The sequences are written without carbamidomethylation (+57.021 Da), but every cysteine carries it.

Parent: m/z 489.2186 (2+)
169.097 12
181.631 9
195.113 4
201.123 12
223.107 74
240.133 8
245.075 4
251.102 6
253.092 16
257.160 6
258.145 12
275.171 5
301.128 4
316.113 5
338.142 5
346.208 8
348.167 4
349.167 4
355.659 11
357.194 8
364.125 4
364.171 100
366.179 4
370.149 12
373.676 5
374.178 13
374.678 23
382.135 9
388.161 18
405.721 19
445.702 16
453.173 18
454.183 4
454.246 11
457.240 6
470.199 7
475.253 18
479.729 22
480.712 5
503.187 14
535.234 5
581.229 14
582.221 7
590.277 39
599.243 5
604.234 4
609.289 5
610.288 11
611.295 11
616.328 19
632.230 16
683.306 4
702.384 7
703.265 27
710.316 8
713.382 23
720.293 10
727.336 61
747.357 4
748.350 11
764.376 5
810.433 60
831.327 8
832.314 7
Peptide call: SYHDEAQK 0.99
Molecular formula: C41H60N12O16
Theoretical neutral mass: 976.4250 Da
Intensity explained: 57%
Backbone bonds with an ion: 7 of 7
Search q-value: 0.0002
Source protein: V-type proton ATPase catalytic subunit A (VMA1, P17255)
Protein's organism: Saccharomyces cerevisiae
Precursor neutral mass: 976.423 Da
Specificity: one end was not made by the enzyme
Peaks accounted for: {"364.171": "y6^2", "223.107": "a2", "727.336": "y6", "590.277": "y5", "703.265": "b6", "475.253": "y4", "388.161": "b3", "453.173": "HDEA internal", "445.702": "y7^2", "632.230": "b5", "253.092": "HD internal", "503.187": "b4", "370.149": "b3-H2O", "258.145": "y2-NH3", "355.659": "y6-NH3^2", "382.135": "HDE internal", "831.327": "b7", "346.208": "y3", "257.160": "y2-H2O", "457.240": "y4-H2O", "251.102": "b2", "316.113": "DEA internal", "275.171": "y2", "301.128": "YH internal", "604.234": "a5", "364.125": "HDE-H2O internal", "245.075": "DE internal"}

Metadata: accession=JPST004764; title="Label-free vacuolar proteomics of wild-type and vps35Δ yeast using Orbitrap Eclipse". Derived from Saccharomyces cerevisiae. Conditions of this sample: strain: BY4741; material: isolated vacuoles; genotype: wild type; time: stationary phase. The peptides result from digestion with trypsin. Spectra from Orbitrap Eclipse, fragmentation method HCD.